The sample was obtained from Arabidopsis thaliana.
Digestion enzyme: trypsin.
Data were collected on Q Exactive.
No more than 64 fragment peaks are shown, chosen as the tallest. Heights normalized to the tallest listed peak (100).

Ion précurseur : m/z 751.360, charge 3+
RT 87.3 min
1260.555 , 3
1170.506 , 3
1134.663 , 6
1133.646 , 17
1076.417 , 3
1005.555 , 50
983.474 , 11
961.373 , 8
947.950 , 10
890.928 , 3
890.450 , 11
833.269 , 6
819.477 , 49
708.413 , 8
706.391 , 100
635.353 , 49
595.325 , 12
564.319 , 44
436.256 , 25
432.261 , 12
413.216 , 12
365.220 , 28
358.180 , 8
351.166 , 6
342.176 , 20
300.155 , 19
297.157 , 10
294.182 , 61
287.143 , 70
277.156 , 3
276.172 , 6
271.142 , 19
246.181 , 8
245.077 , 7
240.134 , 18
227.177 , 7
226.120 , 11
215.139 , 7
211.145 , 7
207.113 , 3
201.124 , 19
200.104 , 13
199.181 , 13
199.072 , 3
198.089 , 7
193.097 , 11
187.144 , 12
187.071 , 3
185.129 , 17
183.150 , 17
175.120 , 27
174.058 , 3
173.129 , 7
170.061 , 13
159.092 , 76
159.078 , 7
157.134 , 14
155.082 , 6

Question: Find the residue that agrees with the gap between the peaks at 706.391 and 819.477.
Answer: The two peaks differ by 113.086; this matches leucine or isoleucine (L/I), residue mass 113.084.

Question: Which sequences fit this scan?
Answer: (+42.01)-MIADGSEDEEKWLAAGAAAFK (secure, 99%)

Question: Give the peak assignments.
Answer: 157.134 int(IA-CO), 159.078 int(AD-CO), 159.092 Imm-W, 174.058 b1, 185.129 int(IA), 187.071 int(AD), 200.104 int(AAG), 245.077 int(ED), 271.142 int(AAGA), 276.172 y2-H2O, 277.156 y2-NH3, 287.143 b2, 294.182 y2, 300.155 int(IAD), 358.180 b3, 365.220 y3, 436.256 y4, 564.319 y6, 635.353 y7, 706.391 y8, 819.477 y9, 947.950 y18++, 983.474 y19++, 1005.555 y10, 1133.646 y11

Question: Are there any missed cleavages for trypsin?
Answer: Number missed: 1, directly after K11.

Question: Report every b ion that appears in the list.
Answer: b1, b2 and b3.

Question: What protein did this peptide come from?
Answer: Vacuolar protein sorting-associated protein 35A (VPS35A, Q7X659), residues 1 to 21 (not unique: other genes encoding it, 4).

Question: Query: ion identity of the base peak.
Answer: The signal at m/z 706.391 corresponds to y8, namely the last 8 residues (AAGAAAFK), charge 1+.